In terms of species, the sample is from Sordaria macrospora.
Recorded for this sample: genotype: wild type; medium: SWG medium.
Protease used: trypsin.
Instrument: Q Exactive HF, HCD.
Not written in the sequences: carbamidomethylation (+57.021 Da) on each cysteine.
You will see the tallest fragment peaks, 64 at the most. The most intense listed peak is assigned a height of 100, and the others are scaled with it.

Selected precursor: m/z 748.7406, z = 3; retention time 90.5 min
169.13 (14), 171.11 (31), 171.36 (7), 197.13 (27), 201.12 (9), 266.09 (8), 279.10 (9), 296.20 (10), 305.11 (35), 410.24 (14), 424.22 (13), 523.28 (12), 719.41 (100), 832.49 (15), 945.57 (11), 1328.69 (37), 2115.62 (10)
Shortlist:
* AVYDLDFFQSILLPVVNYK (90%)
PTMs: none | Formula: C109H162N22O29 | Error: +5.4 ppm | Matched intensity: 73% | Cleavages seen: 6 of 18 | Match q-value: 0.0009 | Taxon: Sordaria macrospora | Measured neutral mass: 2243.200 Da | Residues the ladder does not order: A1-V2, Y3-I11, P14-V15, N17-K19
Annotation: [(169.13, "internal-PV-CO"), (171.11, "b2"), (197.13, "internal-PV"), (201.12, "internal-SI"), (279.10, "internal-YD"), (296.20, "internal-PVV"), (410.24, "internal-PVVN"), (424.22, "y3"), (523.28, "y4"), (719.41, "y6"), (832.49, "y7"), (945.57, "y8")]